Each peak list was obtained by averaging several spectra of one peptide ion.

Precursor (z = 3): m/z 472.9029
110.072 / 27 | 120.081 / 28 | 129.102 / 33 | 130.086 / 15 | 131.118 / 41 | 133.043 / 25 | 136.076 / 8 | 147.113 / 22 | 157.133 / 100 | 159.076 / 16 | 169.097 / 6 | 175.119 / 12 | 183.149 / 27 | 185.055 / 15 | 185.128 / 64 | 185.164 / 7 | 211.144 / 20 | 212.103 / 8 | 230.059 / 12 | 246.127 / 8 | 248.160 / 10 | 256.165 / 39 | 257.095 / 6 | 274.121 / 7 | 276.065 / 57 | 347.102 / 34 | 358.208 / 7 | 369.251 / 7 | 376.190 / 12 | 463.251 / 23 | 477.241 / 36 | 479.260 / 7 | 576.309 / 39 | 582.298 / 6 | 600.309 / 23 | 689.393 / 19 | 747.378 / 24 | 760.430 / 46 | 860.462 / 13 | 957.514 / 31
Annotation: 147.11 is y1+ +K, 248.16 is y2+ +T, 463.25 is y4+ +SQ, 600.31 is y5+ +H, 747.38 is y6+ +F, 860.46 is y7+ +L, 957.51 is y8+ +P, 479.26 is y8++, 274.12 is b2+ +IC(cam), 129.10 is y1-H2O+, 130.09 is y1-NH3+, 358.21 is y3-H2O+, 582.30 is y5-H2O+, 246.13 is a2+, 347.10 is internal C(cam)DA, 110.07 is immonium H, 120.08 is immonium F, 133.04 is immonium C(cam)
Suggested sequence: IC(cam)DAPLFHSQTK, secure, 99%
Elemental formula: C62H97N17O19S | Backbone bonds with an ion: 8 of 11 | Species: Escherichia coli

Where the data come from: The sample comes from Escherichia coli. Fragmentation used: HCD.